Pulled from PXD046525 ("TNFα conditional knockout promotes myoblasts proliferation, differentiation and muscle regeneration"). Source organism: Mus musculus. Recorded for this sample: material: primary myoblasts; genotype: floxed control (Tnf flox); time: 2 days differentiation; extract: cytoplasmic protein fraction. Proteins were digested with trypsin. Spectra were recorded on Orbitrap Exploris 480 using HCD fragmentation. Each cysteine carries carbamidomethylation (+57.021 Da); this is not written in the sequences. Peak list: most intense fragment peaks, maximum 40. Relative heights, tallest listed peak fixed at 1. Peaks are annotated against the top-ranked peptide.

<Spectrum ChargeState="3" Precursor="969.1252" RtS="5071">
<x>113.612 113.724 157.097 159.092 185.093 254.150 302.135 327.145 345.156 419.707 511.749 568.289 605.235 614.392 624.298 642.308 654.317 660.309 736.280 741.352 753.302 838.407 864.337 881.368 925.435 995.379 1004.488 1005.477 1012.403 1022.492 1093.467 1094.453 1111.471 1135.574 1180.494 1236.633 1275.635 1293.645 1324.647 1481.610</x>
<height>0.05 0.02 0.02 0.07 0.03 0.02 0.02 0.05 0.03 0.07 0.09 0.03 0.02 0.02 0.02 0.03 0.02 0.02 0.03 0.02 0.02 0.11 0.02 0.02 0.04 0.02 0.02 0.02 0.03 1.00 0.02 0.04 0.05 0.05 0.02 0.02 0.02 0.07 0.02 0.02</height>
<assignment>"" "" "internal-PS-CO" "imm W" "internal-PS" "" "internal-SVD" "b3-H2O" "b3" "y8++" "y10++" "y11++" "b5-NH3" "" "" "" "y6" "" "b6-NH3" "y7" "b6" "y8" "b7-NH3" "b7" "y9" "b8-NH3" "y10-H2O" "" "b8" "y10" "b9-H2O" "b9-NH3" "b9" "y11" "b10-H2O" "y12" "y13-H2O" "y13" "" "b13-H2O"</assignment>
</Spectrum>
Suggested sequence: GTWYNMQMVSVDSLGTLPSPSSASSFR (prob. 0.99)
Mods: none
Intensity explained: 90%
Backbone bonds with an ion: 13 of 26
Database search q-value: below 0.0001
Protein: Lysosomal alpha-glucosidase (Gaa, P70699)
Residues the ladder does not order: G1-W3, Y4-M6, S10-L14, S22-R27